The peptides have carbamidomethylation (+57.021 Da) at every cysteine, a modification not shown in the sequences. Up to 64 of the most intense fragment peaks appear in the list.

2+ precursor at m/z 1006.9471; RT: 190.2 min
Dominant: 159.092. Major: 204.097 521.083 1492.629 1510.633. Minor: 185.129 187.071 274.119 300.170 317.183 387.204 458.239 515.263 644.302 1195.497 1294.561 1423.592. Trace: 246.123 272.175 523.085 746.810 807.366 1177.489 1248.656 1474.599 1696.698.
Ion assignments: 204.10 (y2), 317.18 (y3), 515.26 (b4), 644.30 (b5), 807.37 (b6), 1195.50 (b10), 1294.56 (b11), 1423.59 (b12), 1510.63 (b13), 1696.70 (b14), 187.07 (y2-NH3), 1177.49 (b10-H2O), 1492.63 (b13-H2O), 746.81 (b13-H2O^2+), 185.13 (internal-LA), 246.12 (internal-SW-CO), 272.18 (internal-WL-CO), 274.12 (internal-SW), 300.17 (internal-WL), 387.20 (internal-SWL), 458.24 (internal-SWLA), 159.09 (imm W)
Best candidate: EWKAEYGSDEVESWLAN
Confidence: 0.99
Not ruled out: none found
Theoretical neutral mass: 2011.8800 Da; Mass error: -0.2 ppm; Matched intensity: 89%; Backbone bonds with an ion: 9 of 16; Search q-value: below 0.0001; Protein match: Transcriptional regulator MvaT, P16 subunit (PP_3693, Q88GM8); Protein positions: 105-121; Organism: Pseudomonas putida; Precursor neutral mass: 2011.880 Da; Residues whose order the peaks leave open: E1-A4, G7-E10, A16-N17

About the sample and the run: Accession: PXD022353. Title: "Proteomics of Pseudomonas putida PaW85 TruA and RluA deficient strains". In terms of species, the sample is from Pseudomonas putida KT2440. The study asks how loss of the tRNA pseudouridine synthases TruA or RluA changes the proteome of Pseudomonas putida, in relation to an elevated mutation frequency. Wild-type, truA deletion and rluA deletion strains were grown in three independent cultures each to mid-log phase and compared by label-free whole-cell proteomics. The sample: strain: PaW85 (KT2440 isogenic); material: whole cells; genotype: wild type; medium: M9 glucose + casamino acids; time: mid-log phase. Proteolysis was carried out with trypsin. Instrument of acquisition: LTQ Orbitrap XL.